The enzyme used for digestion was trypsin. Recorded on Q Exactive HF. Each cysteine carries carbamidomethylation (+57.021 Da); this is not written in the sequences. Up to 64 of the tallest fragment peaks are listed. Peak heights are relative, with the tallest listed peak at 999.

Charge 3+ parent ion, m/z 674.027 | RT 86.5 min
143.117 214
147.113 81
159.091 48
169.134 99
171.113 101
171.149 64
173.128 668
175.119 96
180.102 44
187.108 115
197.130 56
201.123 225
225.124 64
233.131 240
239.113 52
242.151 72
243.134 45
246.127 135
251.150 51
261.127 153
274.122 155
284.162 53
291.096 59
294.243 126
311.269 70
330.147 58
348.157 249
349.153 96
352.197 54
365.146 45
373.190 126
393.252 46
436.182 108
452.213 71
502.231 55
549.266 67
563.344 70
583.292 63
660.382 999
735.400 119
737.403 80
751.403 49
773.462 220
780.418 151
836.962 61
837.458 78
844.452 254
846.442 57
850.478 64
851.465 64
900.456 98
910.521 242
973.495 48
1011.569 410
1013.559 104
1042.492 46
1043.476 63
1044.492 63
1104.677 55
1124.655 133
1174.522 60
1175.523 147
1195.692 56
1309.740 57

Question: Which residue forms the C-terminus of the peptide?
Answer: Arginine (R).

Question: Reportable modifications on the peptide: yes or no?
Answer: Yes, record oxidation on M3.

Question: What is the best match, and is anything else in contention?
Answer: SLM[Oxidation]LSYNAITHLPAGIFR (secure)

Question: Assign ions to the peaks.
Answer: int GI-CO (143.117); int GI (171.113); a(2) (173.128); y(1) (175.119); b(2) (201.123); int LM[Oxidation]-CO (233.131); int TH (239.113); int AGI (242.151); int HL (251.150); int LM[Oxidation] (261.127); b(3)-CH4SO (284.162); b(3)-H2O (330.147); b(3) (348.157); int YNA (349.153); int ITH (352.197); int SYN (365.146); int SYNA (436.182); y(6) (660.382); y(7) (773.462); y(14)^2 (780.418); y(15)^2 (836.962); y(15)^2 13C (837.458); y(8) (910.521); y(9) (1011.569); y(10) (1124.655); y(11) (1195.692); y(12) (1309.740)

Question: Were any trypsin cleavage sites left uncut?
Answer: Zero.

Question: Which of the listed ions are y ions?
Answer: y1, y6, y7, y8, y9, y10, y11, y12, y14 and y15.